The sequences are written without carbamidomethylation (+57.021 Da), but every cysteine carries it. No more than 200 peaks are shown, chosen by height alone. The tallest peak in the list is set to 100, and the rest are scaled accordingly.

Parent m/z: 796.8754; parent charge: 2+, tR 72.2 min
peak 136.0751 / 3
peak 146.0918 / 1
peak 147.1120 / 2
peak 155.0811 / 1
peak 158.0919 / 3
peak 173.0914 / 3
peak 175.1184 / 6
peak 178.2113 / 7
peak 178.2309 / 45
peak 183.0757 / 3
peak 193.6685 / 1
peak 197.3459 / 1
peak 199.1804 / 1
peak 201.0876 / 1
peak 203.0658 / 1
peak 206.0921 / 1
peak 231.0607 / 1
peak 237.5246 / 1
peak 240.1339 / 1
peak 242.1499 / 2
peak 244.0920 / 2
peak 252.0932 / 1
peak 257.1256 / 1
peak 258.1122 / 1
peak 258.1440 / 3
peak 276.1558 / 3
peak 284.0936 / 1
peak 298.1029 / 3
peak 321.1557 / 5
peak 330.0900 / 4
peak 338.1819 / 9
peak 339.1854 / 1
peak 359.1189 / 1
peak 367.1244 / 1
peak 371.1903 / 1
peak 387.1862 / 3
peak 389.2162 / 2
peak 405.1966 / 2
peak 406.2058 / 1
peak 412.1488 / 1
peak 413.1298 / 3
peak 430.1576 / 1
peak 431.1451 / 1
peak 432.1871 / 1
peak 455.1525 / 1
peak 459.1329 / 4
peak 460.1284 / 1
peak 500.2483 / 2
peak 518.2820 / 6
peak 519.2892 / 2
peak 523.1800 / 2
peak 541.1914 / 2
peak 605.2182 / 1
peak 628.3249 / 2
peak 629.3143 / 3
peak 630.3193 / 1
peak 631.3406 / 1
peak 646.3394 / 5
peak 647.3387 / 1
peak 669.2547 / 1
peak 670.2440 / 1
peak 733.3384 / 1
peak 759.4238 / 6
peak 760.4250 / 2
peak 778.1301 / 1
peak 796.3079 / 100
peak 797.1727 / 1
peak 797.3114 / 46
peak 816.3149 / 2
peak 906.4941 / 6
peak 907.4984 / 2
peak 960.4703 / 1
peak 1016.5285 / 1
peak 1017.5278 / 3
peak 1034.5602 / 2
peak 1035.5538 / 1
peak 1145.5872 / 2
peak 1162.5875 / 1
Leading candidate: EADDQQFLQLEEK
How sure: very strong, 99%
Modified residues: none | Precursor error: -0.2 ppm | Measured neutral mass: 1591.736 Da
Peak labels: y1 147.1120; y2 276.1558; y3 405.1966; y4 518.2820; y5 646.3394; y6 759.4238; y7 906.4941; y8 1034.5602; y9 1162.5875; b2 201.0876; b4 431.1451; y2-H2O 258.1440; y3-H2O 387.1862; y5-H2O 628.3249; y5-NH3 629.3143; y8-H2O 1016.5285; y8-NH3 1017.5278; y9-NH3 1145.5872; b2-H2O 183.0757; b3-H2O 298.1029; b4-H2O 413.1298; b5-H2O 541.1914; b6-H2O 669.2547; b6-NH3 670.2440; b7-H2O 816.3149; a2 173.0914; int DDQ 359.1189; int QLE 371.1903; int QFL 389.2162; int ADDQ 430.1576; y4 isotope 519.2892; y5-NH3 isotope 630.3193; y5 isotope 647.3387; y6 isotope 760.4250; y7 isotope 907.4984

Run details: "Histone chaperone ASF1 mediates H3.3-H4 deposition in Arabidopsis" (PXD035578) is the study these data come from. Species sampled: Arabidopsis thaliana. Sample conditions: strain: Col-0; method: IP-MS, 140 min gradient, Orbitrap. Digested with trypsin. MS/MS fragmentation: HCD.